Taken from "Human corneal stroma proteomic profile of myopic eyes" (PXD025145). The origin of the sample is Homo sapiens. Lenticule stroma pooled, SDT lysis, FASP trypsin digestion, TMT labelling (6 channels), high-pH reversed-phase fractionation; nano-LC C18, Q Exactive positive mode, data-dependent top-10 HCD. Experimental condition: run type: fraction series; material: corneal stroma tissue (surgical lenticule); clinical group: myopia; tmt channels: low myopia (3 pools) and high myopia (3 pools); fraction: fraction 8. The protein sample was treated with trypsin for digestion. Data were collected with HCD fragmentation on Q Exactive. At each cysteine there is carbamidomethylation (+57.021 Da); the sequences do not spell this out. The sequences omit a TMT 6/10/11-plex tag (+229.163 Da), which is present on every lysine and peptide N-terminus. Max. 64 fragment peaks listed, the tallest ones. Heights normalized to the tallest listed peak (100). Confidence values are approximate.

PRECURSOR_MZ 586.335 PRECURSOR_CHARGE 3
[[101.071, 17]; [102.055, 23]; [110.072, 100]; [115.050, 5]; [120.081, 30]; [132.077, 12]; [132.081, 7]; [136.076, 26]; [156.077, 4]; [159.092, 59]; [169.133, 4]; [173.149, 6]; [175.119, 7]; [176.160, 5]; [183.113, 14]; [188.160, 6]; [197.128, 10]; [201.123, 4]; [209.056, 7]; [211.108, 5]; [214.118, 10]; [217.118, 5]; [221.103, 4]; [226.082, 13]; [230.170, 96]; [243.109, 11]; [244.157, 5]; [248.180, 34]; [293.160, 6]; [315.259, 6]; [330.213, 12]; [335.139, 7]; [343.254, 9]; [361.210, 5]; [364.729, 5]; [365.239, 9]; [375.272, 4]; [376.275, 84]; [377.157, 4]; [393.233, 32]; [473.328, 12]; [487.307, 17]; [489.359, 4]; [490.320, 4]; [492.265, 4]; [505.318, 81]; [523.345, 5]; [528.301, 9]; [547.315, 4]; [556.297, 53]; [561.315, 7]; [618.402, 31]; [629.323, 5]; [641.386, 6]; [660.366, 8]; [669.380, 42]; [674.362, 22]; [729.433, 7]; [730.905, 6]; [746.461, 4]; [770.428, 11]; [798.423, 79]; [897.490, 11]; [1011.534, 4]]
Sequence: YYLEVNQLEK 99%
Modified residues: only the fixed ones
Share of listed intensity explained: 59%
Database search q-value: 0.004
From protein: Lumican (LUM, P51884)
Protein positions: 279-288
Species: Homo sapiens
Measured neutral mass: 1755.983 Da
Order not shown by the fragments: none
Peak annotations: {"y_1": 376.275, "y_2": 505.318, "y_3": 618.402, "y_4": 746.461, "b_1": 393.233, "b_2": 556.297, "b_3": 669.380, "b_4": 798.423, "b_5": 897.490, "b_6": 1011.534, "y_2-H2O": 487.307, "y_2-H2O++": 244.157, "y_4-NH3": 729.433, "y_4-H2O++": 364.729, "a_1": 365.239, "a_2": 528.301, "a_3": 641.386, "a_4": 770.428, "internal VN": 214.118, "internal NQ": 243.109, "imm Q": 101.071, "imm E": 102.055, "imm Y": 136.076, "intact tag": 230.170}